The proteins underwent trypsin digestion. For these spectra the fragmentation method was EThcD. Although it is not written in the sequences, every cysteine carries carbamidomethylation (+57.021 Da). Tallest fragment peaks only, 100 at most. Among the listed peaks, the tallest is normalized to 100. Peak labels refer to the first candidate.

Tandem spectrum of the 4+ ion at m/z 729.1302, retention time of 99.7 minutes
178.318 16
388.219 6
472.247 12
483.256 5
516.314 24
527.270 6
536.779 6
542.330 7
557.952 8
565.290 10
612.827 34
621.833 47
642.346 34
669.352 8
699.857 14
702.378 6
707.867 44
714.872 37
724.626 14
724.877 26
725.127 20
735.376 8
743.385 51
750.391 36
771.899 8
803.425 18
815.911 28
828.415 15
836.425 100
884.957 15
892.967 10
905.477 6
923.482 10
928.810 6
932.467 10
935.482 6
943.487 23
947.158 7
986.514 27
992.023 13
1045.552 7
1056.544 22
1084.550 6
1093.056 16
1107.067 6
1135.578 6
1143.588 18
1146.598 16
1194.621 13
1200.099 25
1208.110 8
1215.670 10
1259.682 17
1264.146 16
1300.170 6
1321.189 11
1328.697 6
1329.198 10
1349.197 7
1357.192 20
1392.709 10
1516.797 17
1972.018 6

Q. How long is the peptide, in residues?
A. It contains 26 residues.

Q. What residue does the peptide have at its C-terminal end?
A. K (lysine).

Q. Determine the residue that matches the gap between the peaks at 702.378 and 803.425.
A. Gap: 101.047 | Match: threonine (T) | Residue mass: 101.048

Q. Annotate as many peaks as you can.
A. 642.346 -> y11^2, 707.867 -> y12^2, 743.385 -> y13^2, 836.425 -> y14^2, 557.952 -> y14^3, 892.967 -> y15^2, 1143.588 -> y20^2, 1208.110 -> y21^2, 1328.697 -> y23^2, 527.270 -> z5, 943.487 -> z8, 472.247 -> z8^2, 699.857 -> z12^2, 735.376 -> z13^2, 828.415 -> z14^2, 884.957 -> z15^2, 935.482 -> z16^2, 992.023 -> z17^2, 1056.544 -> z18^2, 1107.067 -> z19^2, 1135.578 -> z20^2, 1200.099 -> z21^2, 1264.146 -> z22^2, 1349.197 -> z24^2, 923.482 -> z25^3, 565.290 -> b11^2, 621.833 -> b12^2, 714.872 -> b13^2, 750.391 -> b14^2, 815.911 -> b15^2, 388.219 -> c4, 516.314 -> c5, 702.378 -> c7, 803.425 -> c8, 932.467 -> c9, 1045.552 -> c10, 1146.598 -> c11, 1259.682 -> c12, 1516.797 -> c14, 1972.018 -> c18, 986.514 -> c18^2, 1194.621 -> c21^2, 1300.170 -> c23^2, 612.827 -> b12-H2O^2, 724.626 -> prec-H2O^4, 724.877 -> prec-NH3^4, 725.127 -> prec-NH3^4 isotope, 1329.198 -> y23^2 isotope

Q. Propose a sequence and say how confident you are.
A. EAGIKEGTEITLWAMPVQRPYNPNAK, 0.99

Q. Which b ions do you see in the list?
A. b11, b12, b13, b14 and b15.

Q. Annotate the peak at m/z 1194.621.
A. The ion c21^2 gives the peak at m/z 1194.621; it corresponds to the first 21 residues (EAGIKEGTEITLWAMPVQRPY), charge 2+.

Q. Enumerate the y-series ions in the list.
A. y11, y12, y13, y14, y15, y20, y21 and y23.

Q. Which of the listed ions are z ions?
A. z5, z8, z12, z13, z14, z15, z16, z17, z18, z19, z20, z21, z22, z24 and z25.